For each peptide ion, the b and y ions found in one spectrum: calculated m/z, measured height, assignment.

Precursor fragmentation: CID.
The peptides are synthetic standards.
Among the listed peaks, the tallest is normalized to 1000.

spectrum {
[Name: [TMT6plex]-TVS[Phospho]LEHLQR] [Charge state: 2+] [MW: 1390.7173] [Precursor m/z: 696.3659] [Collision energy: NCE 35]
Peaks
  303.178,130 (y2)
  331.218,140 (b1)
  398.227,40 (y6²⁺)
  416.262,190 (y3)
  430.286,270 (b2)
  481.726,30 (y7²⁺)
  531.261,10 (y8²⁺)
  545.281,50 (b7²⁺)
  553.320,1000 (y4)
  597.285,50 (b3)
  609.310,100 (b8²⁺)
  682.363,230 (y5)
  710.369,40 (b4)
  795.447,600 (y6)
  839.411,490 (b5)
  962.445,90 (y7)
  976.470,110 (b6)
  1061.514,60 (y8)
  1089.554,100 (b7)
  1217.613,150 (b8)
}

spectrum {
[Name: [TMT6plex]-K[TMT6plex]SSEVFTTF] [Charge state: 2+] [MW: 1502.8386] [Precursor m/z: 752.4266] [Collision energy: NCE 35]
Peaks
  267.134,40 (y2)
  368.182,10 (y3)
  445.771,410 (b4²⁺)
  495.305,500 (b5²⁺)
  568.839,930 (b6²⁺)
  587.428,60 (b1)
  619.363,1000 (b7²⁺)
  669.887,490 (b8²⁺)
  674.460,20 (b2)
  743.361,110 (y6)
  761.492,10 (b3)
  890.535,130 (b4)
  989.603,220 (b5)
  1136.672,200 (b6)
  1237.719,60 (b7)
}

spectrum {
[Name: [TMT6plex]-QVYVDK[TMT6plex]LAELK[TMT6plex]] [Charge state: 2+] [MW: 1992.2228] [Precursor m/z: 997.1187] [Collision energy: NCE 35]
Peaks
  358.229,220 (b1)
  376.276,290 (y1)
  457.297,230 (b2)
  489.360,330 (y2)
  580.394,720 (y6²⁺)
  596.361,50 (b6²⁺)
  618.402,190 (y3)
  620.361,300 (b3)
  637.908,70 (y7²⁺)
  652.903,90 (b7²⁺)
  687.442,40 (y8²⁺)
  688.421,80 (b8²⁺)
  689.440,270 (y4)
  719.429,180 (b4)
  752.942,240 (b9²⁺)
  768.974,150 (y9²⁺)
  802.524,210 (y5)
  809.484,220 (b10²⁺)
  818.508,270 (y10²⁺)
  834.456,970 (b5)
  1159.781,1000 (y6)
  1191.714,170 (b6)
  1274.808,270 (y7)
  1304.798,250 (b7)
  1373.877,200 (y8)
  1375.835,220 (b8)
  1504.878,310 (b9)
  1536.940,210 (y9)
  1617.962,240 (b10)
  1636.009,180 (y10)
}

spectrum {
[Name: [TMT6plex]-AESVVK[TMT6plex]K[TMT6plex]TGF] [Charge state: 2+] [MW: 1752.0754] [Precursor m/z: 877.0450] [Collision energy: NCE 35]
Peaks
  301.207,90 (b1)
  430.250,220 (b2)
  517.282,170 (b3)
  519.839,60 (y5²⁺)
  536.842,30 (b6²⁺)
  569.373,60 (y6²⁺)
  616.350,250 (b4)
  618.908,30 (y7²⁺)
  662.424,410 (y8²⁺)
  681.413,240 (y4)
  715.419,1000 (b5)
  726.945,150 (y9²⁺)
  765.995,520 (b8²⁺)
  794.505,520 (b9²⁺)
  1038.671,330 (y5)
  1072.677,200 (b6)
  1137.740,270 (y6)
  1236.808,90 (y7)
  1323.840,210 (y8)
  1452.883,100 (y9)
}

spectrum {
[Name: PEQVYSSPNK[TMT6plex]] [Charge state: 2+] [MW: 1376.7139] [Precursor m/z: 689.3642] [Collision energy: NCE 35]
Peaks
  227.103,65 (b2)
  355.161,290 (b3)
  376.276,177 (y1)
  454.230,306 (b4)
  490.319,81 (y2)
  512.287,65 (y7²⁺)
  576.317,194 (y8²⁺)
  587.371,1000 (y3)
  617.293,290 (b5)
  640.838,97 (y9²⁺)
  674.403,532 (y4)
  704.325,65 (b6)
  761.435,548 (y5)
  791.357,177 (b7)
  888.410,48 (b8)
  924.499,371 (y6)
  1023.567,97 (y7)
}

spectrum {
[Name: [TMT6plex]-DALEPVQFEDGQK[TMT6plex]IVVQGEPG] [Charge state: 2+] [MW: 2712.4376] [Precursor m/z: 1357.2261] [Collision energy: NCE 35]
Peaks
  416.234,30 (b2)
  529.318,80 (b3)
  658.361,280 (b4)
  755.414,50 (b5)
  854.482,90 (b6)
  958.512,140 (b13²⁺)
  982.541,110 (b7)
  1015.054,200 (b14²⁺)
  1064.588,270 (b15²⁺)
  1114.122,290 (b16²⁺)
  1129.609,40 (b8)
  1155.693,30 (y9)
  1178.152,140 (b17²⁺)
  1185.131,20 (y20²⁺)
  1206.662,130 (b18²⁺)
  1258.652,70 (b9)
  1271.184,1000 (b19²⁺)
  1283.752,30 (y10)
  1319.710,10 (b20²⁺)
  1340.774,90 (y11)
  1373.679,240 (b10)
  1430.700,10 (b11)
  1455.800,30 (y12)
  1558.759,30 (b12)
  1584.843,20 (y13)
  1731.911,20 (y14)
  1859.970,10 (y15)
  1916.017,20 (b13)
}

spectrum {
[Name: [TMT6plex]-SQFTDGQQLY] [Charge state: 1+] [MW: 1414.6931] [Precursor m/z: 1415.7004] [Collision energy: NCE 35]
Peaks
  445.261,50 (b2)
  592.329,80 (b3)
  693.377,90 (b4)
  808.404,1000 (b5)
  865.425,70 (b6)
  993.484,360 (b7)
  1099.505,10 (y9)
  1121.542,690 (b8)
  1234.627,910 (b9)
}

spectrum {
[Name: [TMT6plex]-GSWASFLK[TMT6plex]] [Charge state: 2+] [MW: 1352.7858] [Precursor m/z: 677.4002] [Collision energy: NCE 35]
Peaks
  287.192,160 (b1)
  374.224,370 (b2)
  376.276,790 (y1)
  489.360,480 (y2)
  490.792,110 (y6²⁺)
  560.303,630 (b3)
  631.340,650 (b4)
  636.428,490 (y3)
  718.372,420 (b5)
  723.460,1000 (y4)
  794.497,890 (y5)
  865.441,510 (b6)
  978.525,520 (b7)
  980.577,400 (y6)
  1067.609,200 (y7)
}